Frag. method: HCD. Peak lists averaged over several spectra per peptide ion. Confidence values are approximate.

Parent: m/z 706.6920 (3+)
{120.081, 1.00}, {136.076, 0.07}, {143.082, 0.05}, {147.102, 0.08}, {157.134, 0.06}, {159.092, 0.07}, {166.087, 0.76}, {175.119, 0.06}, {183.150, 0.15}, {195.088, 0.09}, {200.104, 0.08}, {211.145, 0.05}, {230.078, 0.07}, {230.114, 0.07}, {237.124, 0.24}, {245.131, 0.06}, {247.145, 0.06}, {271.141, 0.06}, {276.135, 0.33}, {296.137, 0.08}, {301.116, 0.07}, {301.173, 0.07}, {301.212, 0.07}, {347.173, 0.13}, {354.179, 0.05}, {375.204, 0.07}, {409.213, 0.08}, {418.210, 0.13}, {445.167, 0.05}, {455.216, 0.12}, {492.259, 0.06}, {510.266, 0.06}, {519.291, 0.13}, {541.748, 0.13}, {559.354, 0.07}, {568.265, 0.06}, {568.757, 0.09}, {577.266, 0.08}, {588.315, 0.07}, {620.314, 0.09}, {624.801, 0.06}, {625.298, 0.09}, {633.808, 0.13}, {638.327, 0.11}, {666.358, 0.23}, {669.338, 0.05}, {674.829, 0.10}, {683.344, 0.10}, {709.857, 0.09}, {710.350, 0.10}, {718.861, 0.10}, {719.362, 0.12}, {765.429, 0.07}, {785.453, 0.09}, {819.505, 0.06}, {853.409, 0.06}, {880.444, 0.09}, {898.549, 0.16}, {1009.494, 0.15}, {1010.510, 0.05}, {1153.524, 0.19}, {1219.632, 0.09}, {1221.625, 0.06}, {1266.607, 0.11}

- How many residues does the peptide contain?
  20 residues long.

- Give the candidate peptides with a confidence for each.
  GHTLTQSQNDALVAVFQAAF
Chance of being right: 99%

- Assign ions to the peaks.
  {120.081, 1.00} immonium F, {136.076, 0.07} unknown, {143.082, 0.05} internal AA, {147.102, 0.08} unknown, {157.134, 0.06} unknown, {159.092, 0.07} unknown, {166.087, 0.76} y1, {175.119, 0.06} unknown, {183.150, 0.15} unknown, {195.088, 0.09} b2, {200.104, 0.08} internal QA, {211.145, 0.05} unknown, {230.078, 0.07} internal ND, {230.114, 0.07} internal TQ, {237.124, 0.24} y2, {245.131, 0.06} unknown, {247.145, 0.06} internal VF, {271.141, 0.06} internal QAA, {276.135, 0.33} internal FQ, {296.137, 0.08} b3, {301.116, 0.07} internal NDA, {301.173, 0.07} unknown, {301.212, 0.07} unknown, {347.173, 0.13} internal FQA, {354.179, 0.05} b7-H2O 2+, {375.204, 0.07} internal VFQ, {409.213, 0.08} unknown, {418.210, 0.13} b8-H2O 2+, {445.167, 0.05} internal SQND, {455.216, 0.12} unknown, {492.259, 0.06} b5-H2O, {510.266, 0.06} b5, {519.291, 0.13} unknown, {541.748, 0.13} b10 2+, {559.354, 0.07} unknown, {568.265, 0.06} b11-H2O 2+, {568.757, 0.09} b11-NH3 2+, {577.266, 0.08} b11 2+, {588.315, 0.07} unknown, {620.314, 0.09} b6-H2O, {624.801, 0.06} b12-H2O 2+, {625.298, 0.09} b12-NH3 2+, {633.808, 0.13} b12 2+, {638.327, 0.11} b6, {666.358, 0.23} unknown, {669.338, 0.05} unknown, {674.829, 0.10} b13-NH3 2+, {683.344, 0.10} b13 2+, {709.857, 0.09} b14-H2O 2+, {710.350, 0.10} b14-NH3 2+, {718.861, 0.10} b14 2+, {719.362, 0.12} b14 2+ iso1, {765.429, 0.07} unknown, {785.453, 0.09} unknown, {819.505, 0.06} unknown, {853.409, 0.06} b8, {880.444, 0.09} unknown, {898.549, 0.16} unknown, {1009.494, 0.15} unknown, {1010.510, 0.05} unknown, {1153.524, 0.19} b11, {1219.632, 0.09} unknown, {1221.625, 0.06} unknown, {1266.607, 0.11} b12